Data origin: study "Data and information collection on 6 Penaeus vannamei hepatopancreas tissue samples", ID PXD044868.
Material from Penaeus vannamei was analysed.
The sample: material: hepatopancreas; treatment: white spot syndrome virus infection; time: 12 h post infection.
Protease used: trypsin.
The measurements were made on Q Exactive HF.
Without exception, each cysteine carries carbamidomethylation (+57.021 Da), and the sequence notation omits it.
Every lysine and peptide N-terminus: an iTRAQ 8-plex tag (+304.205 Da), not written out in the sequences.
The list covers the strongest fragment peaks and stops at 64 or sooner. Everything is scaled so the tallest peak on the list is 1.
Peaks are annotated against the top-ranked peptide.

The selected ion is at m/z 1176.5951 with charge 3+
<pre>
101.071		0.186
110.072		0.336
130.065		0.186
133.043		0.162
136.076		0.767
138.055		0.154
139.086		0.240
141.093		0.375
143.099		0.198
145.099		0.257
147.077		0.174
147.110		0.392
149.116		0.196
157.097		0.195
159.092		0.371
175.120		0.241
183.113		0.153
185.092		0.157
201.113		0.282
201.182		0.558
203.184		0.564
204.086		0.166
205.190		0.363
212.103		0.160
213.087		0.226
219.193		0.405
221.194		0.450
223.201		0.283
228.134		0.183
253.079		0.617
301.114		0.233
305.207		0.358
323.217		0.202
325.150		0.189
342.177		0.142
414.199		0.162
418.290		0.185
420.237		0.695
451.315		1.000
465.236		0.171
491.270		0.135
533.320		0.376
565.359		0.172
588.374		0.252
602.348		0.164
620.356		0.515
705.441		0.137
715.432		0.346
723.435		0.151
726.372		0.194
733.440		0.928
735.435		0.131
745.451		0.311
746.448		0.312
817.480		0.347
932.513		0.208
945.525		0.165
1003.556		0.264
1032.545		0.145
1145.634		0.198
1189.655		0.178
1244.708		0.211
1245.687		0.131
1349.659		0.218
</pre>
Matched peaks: 451.32 (y1), 588.37 (y2), 746.45 (y4), 817.48 (y5), 932.51 (y6), 1003.56 (y7), 1349.66 (y9), 420.24 (b1), 533.32 (b2), 620.36 (b3), 733.44 (b4), 602.35 (b3-H2O), 715.43 (b4-H2O), 705.44 (a4), 101.07 (immonium Q), 110.07 (immonium H), 133.04 (immonium C(cam)), 136.08 (immonium Y), 159.09 (immonium W)
Possible identities:
#1 DISLPNSLVVDYDTQTLCWADAGTHK (0.90)
PTMs: only the fixed ones
Elemental formula: C141[13C]14H243N39[15N]2O50S
Theoretical neutral mass: 3526.7864 Da
Explained intensity: 41%
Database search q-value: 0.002
Source protein: Nidogen-2 (C7M84_021317, A0A423S9W3)
Residues: 149-174
Measured neutral mass: 3526.763 Da
Residues whose order the peaks leave open: P5-L17, C18-W19, G23-T24